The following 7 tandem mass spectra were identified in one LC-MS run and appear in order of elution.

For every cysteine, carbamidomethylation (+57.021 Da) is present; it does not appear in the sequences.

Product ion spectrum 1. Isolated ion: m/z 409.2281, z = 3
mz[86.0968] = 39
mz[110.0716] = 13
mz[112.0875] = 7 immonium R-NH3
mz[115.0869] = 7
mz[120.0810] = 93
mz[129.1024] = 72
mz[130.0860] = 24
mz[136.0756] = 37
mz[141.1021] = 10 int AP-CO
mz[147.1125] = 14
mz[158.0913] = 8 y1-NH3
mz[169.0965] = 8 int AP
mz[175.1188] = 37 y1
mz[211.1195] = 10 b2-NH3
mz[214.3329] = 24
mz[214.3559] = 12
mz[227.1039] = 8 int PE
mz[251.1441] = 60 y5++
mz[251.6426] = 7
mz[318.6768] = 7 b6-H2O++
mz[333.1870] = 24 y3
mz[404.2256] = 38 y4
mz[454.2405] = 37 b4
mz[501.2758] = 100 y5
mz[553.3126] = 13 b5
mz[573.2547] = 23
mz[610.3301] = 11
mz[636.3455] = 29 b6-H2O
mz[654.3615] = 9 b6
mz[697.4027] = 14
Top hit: ARPEVTAPASAR 0.99
Monoisotopic mass: 1224.6575 Da
Precursor mass error: +4.1 ppm
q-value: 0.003
Protein: Basement membrane-specific heparan sulfate proteoglycan core protein (DPMN_129146, A0A9D4H579)
Location: 881-892
Residues whose order the peaks leave open: A1-E4, S10-A11

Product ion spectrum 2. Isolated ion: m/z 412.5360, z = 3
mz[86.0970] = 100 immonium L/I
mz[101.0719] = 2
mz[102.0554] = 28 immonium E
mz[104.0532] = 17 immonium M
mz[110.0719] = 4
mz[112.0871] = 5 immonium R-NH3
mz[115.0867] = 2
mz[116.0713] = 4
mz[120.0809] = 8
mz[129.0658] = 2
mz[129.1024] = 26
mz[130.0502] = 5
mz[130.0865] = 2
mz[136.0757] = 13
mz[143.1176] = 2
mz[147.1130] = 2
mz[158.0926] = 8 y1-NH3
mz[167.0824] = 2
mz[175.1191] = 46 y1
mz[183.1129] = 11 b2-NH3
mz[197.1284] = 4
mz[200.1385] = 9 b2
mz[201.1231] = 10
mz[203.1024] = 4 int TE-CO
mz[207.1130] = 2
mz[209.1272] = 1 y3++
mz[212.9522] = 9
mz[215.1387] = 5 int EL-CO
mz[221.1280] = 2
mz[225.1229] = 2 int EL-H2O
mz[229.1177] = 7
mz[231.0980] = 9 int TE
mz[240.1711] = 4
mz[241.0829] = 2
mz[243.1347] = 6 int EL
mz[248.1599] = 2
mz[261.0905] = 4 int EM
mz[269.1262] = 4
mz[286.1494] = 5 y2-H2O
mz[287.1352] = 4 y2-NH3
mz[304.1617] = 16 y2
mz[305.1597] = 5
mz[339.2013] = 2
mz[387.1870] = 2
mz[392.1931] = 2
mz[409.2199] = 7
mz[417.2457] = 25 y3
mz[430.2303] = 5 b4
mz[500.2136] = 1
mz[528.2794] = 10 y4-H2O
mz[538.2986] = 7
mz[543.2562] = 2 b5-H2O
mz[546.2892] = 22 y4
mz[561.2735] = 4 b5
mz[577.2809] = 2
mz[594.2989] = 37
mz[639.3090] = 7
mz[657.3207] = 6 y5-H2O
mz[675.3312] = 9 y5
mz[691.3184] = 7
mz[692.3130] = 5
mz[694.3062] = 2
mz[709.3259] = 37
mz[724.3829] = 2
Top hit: AKTEMEELER 0.99
Monoisotopic mass: 1234.5864 Da
Precursor mass error: -0.1 ppm
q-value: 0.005
Protein: Myosin motor domain-containing protein (DPMN_026642, A0A9D4RDQ0)
Location: 764-773
Residues whose order the peaks leave open: A1-K2, T3-E4

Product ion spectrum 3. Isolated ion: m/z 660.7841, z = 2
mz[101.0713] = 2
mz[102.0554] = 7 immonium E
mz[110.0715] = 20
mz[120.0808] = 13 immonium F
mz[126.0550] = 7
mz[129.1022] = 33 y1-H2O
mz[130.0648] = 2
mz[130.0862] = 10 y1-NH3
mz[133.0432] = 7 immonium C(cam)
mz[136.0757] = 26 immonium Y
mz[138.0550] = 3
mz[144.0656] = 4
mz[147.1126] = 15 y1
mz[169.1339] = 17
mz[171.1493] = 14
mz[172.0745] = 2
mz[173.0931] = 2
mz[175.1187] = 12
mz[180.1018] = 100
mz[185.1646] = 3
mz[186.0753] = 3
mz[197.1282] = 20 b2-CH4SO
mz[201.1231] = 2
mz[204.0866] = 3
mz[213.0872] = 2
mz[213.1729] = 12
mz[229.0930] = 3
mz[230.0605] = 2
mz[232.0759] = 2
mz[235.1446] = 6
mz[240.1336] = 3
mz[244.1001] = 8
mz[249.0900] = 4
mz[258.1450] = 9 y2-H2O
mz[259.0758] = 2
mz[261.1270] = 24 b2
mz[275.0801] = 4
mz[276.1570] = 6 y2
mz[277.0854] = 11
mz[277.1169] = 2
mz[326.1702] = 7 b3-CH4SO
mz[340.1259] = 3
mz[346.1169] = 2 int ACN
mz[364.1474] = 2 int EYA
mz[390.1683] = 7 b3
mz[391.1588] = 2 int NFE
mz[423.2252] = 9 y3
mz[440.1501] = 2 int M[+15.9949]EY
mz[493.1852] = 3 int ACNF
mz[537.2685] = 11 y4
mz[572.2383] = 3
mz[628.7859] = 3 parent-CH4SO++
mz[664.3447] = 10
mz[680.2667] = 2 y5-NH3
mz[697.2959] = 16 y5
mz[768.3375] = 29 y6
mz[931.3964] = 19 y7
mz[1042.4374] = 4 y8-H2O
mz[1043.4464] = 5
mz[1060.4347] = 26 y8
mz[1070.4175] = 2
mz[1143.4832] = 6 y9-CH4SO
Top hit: LM[+15.9949]EYACNFEK 0.99
Monoisotopic mass: 1319.5526 Da
Precursor mass error: +0.8 ppm
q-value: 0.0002
Residues whose order the peaks leave open: L1-M2

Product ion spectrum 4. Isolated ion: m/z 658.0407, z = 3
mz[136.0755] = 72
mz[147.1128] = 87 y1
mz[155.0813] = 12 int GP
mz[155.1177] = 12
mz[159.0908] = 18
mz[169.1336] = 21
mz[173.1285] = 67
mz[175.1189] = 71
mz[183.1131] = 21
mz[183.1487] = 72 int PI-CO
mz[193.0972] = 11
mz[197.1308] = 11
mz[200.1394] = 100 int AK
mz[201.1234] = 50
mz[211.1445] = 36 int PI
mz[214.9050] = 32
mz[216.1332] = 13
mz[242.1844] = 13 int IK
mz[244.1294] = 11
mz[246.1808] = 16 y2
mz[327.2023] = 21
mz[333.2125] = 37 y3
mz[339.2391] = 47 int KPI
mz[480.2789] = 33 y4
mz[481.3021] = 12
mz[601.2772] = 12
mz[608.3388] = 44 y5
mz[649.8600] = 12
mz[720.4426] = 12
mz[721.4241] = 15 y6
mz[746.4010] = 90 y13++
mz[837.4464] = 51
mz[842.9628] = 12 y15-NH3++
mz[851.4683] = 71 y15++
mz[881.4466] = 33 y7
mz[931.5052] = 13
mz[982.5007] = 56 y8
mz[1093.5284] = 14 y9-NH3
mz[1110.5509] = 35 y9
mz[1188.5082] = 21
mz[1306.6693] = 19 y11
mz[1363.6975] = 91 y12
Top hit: AAKPIKGPVQTCIQFSVK 0.99
Monoisotopic mass: 1971.0976 Da
Precursor mass error: +1.4 ppm
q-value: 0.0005
Protein: NTR domain-containing protein (DPMN_128611, A0A9D4JWL6)
Location: 910-927
Residues whose order the peaks leave open: A1-K3, P4-I5, P8-V9

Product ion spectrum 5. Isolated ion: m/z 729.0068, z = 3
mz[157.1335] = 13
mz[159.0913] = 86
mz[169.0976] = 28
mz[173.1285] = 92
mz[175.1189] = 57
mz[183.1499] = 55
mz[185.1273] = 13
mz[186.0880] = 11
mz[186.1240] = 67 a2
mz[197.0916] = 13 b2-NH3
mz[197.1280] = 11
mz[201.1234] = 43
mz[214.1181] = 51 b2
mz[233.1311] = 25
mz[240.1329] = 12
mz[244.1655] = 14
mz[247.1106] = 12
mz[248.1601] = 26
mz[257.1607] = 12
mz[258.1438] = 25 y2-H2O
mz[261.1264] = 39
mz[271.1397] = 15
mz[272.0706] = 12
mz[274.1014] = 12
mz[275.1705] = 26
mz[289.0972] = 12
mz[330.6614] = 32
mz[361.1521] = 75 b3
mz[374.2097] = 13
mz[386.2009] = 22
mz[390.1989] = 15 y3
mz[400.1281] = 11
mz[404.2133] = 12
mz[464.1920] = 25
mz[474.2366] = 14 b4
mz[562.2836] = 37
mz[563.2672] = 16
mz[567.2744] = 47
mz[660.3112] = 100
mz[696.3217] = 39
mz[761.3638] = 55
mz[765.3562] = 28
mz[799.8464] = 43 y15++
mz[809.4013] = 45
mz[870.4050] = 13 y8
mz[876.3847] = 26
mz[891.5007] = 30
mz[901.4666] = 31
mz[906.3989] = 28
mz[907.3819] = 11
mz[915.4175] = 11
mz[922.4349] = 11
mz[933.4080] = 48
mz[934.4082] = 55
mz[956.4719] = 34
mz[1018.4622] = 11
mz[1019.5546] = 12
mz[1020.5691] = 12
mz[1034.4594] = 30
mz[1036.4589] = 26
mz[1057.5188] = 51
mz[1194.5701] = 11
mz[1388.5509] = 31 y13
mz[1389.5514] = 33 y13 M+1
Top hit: NVM[+15.9949]LLPIGACDDGAHSQNEK 0.90
Monoisotopic mass: 2183.9940 Da
Precursor mass error: +2.1 ppm
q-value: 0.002
Protein: Peptidase M20 dimerisation domain-containing protein (DPMN_000796, A0A9D4RS62)
Location: 428-447
Residues whose order the peaks leave open: N1-V2, P6-I7, G8-D12, G13-Q17, N18-K20
Looks chimeric with: SIECQADGTWTGDTPVCER/3 at m/z 727.98, with y1 175.1189, b2 201.1234, y3 464.1920, y5 660.3112, y6 761.3638, y7 876.3847, y8 933.4080, y9 1034.4594

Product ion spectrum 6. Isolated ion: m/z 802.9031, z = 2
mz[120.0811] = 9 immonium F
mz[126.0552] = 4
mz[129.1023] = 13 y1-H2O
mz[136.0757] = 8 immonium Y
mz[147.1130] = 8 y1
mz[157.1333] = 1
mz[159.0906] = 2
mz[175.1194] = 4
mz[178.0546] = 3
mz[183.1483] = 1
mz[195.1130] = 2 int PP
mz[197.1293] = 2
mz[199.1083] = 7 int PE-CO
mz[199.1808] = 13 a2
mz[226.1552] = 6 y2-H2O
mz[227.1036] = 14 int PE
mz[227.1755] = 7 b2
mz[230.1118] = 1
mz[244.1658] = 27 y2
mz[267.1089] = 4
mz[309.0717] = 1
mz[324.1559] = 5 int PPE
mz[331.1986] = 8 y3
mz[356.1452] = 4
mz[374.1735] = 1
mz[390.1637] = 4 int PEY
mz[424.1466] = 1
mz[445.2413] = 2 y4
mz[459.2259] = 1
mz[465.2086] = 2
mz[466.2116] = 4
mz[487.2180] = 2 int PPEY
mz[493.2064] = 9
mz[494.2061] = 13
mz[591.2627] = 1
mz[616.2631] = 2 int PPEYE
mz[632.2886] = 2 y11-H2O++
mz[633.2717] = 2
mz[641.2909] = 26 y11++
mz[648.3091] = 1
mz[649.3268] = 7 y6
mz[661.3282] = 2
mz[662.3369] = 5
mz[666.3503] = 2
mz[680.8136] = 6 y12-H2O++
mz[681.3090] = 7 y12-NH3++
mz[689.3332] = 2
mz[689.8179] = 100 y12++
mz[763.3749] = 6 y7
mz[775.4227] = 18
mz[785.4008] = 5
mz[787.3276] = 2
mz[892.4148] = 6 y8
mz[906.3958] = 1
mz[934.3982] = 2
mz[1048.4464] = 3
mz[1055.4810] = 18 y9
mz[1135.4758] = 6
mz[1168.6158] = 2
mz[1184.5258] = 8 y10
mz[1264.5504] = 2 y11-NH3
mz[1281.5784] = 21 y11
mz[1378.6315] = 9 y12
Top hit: LLPPEYENGFNSPK 0.99
Monoisotopic mass: 1603.7882 Da
Precursor mass error: +2.1 ppm
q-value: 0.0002
Residues whose order the peaks leave open: G9-F10

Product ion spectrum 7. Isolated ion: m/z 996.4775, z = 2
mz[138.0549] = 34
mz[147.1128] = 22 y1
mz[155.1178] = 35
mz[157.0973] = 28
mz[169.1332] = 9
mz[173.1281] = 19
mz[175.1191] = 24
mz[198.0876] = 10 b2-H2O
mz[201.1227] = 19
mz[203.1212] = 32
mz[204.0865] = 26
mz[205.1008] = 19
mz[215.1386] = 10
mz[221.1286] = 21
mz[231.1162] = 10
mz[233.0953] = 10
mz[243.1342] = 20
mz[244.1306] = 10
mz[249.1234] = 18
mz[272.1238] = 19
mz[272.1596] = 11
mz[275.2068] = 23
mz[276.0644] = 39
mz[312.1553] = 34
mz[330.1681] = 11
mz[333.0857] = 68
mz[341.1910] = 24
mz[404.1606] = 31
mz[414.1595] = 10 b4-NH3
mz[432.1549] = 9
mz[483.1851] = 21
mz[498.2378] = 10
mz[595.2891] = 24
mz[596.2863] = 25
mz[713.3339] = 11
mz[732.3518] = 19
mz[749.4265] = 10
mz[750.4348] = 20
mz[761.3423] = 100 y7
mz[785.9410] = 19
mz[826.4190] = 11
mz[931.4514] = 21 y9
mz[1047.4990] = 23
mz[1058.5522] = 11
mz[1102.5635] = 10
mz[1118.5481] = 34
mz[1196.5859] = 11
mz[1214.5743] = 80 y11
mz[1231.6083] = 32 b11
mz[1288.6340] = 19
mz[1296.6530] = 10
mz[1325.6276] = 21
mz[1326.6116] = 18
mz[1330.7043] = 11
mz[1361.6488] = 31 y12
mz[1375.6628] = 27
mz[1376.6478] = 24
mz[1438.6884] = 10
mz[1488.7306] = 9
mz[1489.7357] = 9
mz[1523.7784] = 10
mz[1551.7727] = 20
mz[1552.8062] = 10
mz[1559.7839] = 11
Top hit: QSSQSIFPWGLPSNDNSK 0.90
Monoisotopic mass: 1990.9385 Da
Precursor mass error: +1.0 ppm
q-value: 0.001
Protein: ENPP1-3/EXOG-like endonuclease/phosphodiesterase domain-containing protein (DPMN_104842, A0A9D4HG39)
Location: 560-577
Residues whose order the peaks leave open: Q1-I6, P8-W9, G10-L11, P12-S17

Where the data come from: Sample origin: Dreissena polymorpha. Proteins were subjected to digestion with trypsin. The measurements were made on Q Exactive HF.